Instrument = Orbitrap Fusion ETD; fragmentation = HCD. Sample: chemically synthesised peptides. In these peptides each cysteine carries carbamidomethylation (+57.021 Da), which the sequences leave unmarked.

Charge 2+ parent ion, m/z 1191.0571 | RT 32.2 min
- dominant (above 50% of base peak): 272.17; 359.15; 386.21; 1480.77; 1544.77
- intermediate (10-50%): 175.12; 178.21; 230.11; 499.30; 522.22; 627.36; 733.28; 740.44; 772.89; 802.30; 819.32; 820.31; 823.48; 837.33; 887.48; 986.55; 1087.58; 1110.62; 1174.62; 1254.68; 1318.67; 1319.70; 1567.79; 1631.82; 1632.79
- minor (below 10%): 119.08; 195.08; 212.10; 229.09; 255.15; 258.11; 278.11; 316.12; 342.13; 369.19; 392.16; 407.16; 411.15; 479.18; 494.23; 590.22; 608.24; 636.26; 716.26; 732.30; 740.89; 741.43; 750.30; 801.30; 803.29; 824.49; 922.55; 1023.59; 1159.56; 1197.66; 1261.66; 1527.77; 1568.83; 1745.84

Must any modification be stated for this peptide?
Yes, it is modified: oxidation on M15.

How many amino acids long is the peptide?
Its length is 21 residues.

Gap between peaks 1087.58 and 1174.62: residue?
The peaks are 87.04 apart, matching serine (S) with residue mass 87.03.

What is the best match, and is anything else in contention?
TQEYNNSPEGSSTVM(ox)LQLNPR
How sure: 99%

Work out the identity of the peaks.
- y1, 175.12
- b2-18, 212.10
- internal NN, 229.09
- b2, 230.11
- y2-17, 255.15
- internal QE, 258.11
- y2, 272.17
- internal YN, 278.11
- internal NNS, 316.12
- b3-17, 342.13
- b3, 359.15
- y3-17, 369.19
- y3, 386.21
- internal YNN, 392.16
- internal EYN, 407.16
- internal YNNS, 479.18
- a4, 494.23
- y4, 499.30
- b4, 522.22
- y5, 627.36
- b5, 636.26
- b6-18, 732.30
- b6-17, 733.28
- y6, 740.44
- y14-64^2, 740.89
- y6 isotope, 741.43
- b6, 750.30
- y14^2, 772.89
- b7-18, 819.32
- b7-17, 820.31
- y7-64, 823.48
- y7-64 isotope, 824.49
- b7, 837.33
- y7, 887.48
- y8-64, 922.55
- y8, 986.55
- y9-64, 1023.59
- y9, 1087.58
- y10-64, 1110.62
- y10, 1174.62
- y11-64, 1197.66
- y12-64, 1254.68
- y11, 1261.66
- y12, 1318.67
- y14-64, 1480.77
- y14, 1544.77
- y15-64, 1567.79
- y16, 1745.84

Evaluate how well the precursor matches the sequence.
theoretical_mz=1191.0555; error=+1.3 ppm.

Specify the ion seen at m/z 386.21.
m/z 386.21, ion y3, the last 3 residues (NPR), charge 1+.